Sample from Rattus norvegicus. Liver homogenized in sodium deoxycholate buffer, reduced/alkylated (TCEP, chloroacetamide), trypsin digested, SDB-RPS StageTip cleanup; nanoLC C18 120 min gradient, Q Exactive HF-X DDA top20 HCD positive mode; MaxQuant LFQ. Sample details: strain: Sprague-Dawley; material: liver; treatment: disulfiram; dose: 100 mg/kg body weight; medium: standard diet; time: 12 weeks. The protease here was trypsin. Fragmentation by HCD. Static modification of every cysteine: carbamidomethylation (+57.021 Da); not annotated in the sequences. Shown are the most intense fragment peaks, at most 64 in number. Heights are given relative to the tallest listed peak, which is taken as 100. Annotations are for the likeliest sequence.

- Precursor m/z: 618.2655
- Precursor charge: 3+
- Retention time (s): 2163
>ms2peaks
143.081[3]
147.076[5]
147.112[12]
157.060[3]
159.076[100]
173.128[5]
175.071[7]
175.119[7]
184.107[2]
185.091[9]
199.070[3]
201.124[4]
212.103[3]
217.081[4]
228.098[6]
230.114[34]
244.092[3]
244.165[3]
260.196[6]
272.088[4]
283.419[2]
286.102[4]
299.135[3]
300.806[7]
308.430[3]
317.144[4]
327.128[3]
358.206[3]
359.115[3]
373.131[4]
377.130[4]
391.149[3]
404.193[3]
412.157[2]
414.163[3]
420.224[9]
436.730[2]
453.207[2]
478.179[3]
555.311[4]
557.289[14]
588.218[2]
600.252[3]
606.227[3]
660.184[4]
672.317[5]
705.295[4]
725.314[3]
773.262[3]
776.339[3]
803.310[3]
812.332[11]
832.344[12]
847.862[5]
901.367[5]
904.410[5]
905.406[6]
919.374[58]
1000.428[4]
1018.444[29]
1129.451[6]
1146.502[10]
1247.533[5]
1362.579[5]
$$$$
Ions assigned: internal AA 143.08 | internal SS-CO 147.08 | y1 147.11 | internal SS-H2O 157.06 | b2 159.08 | internal SS 175.07 | internal DT-H2O 199.07 | b3-H2O 212.10 | internal DT 217.08 | b3 230.11 | y2 260.20 | b4-H2O 299.14 | b4 317.14 | internal SSSD 377.13 | y3 420.22 | y4 557.29 | b7-H2O 588.22 | b7 606.23 | y5 672.32 | y12++ 725.31 | y14++ 812.33 | y6 832.34 | y15++ 847.86 | y7-H2O 901.37 | y7 919.37 | y8-H2O 1000.43 | y8 1018.44 | y9 1146.50 | y10 1247.53 | y11 1362.58
Rank 1: SAASSSDTQVSCDHCLK
Probability correct: 99%
Modified residues: only the fixed ones; Elemental formula: C71H117N23O31S2; Monoisotopic mass: 1851.7727 Da; Precursor error: +1.0 ppm; Intensity explained: 74%; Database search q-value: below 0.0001; Source protein: E3 ubiquitin/ISG15 ligase TRIM25 (Trim25, Q6P7B3); Protein positions: 95-111; Protein's organism: Rattus norvegicus; Measured neutral mass: 1851.775 Da; Order taken from the database: S1-A2